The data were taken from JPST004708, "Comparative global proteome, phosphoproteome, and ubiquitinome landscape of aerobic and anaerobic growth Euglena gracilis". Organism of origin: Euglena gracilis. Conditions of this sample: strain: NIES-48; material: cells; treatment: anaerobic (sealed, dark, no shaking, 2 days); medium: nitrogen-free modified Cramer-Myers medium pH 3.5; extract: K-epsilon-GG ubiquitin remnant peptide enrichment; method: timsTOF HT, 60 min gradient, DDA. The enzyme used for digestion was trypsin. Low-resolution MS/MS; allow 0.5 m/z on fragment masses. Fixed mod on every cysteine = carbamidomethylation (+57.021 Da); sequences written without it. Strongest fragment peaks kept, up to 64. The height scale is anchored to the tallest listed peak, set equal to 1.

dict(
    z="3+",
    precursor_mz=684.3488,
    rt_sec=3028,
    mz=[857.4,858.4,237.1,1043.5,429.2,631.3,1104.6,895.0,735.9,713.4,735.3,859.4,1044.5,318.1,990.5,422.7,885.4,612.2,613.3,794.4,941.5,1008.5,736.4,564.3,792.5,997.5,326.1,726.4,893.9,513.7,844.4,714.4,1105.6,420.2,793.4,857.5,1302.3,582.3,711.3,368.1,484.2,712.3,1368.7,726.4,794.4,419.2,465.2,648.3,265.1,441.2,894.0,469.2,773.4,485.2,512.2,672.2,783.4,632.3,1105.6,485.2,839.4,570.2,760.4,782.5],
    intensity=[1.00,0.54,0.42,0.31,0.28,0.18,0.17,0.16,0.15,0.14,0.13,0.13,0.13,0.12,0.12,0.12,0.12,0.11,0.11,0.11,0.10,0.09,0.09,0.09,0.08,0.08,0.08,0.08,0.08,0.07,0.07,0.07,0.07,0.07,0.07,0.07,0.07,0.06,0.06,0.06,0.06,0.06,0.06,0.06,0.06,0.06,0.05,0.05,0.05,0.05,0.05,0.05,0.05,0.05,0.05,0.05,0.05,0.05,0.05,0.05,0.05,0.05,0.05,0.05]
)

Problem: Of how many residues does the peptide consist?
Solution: Its length is 17 residues.

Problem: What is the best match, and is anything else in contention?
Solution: TYGFLTPDLWPETHFVK - 99%

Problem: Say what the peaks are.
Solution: 857.4 = y7, 237.1 = a2, 1043.5 = y8, 429.2 = y7++, 631.3 = y5, 735.9 = y12++, 1044.5 = y8 isotope, 990.5 = b9-H2O, 885.4 = y15-NH3++ or y15-H2O++, 1008.5 = b9, 564.3 = b5-H2O, 726.4 = y12-H2O++, 893.9 = y15++, 582.3 = b5, 1368.7 = y11, 265.1 = b2, 441.2 = a4, 469.2 = b4, 512.2 = y4-H2O, 632.3 = y5 isotope, 839.4 = y7-H2O, 760.4 = y6

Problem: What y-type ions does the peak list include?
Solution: y5, y6, y7, y8, y11, y12 and y15.

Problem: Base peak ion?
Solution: The m/z 857.4 peak is y7, meaning the last 7 residues (PETHFVK), charge 1+.

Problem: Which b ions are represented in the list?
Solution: b2, b4, b5 and b9.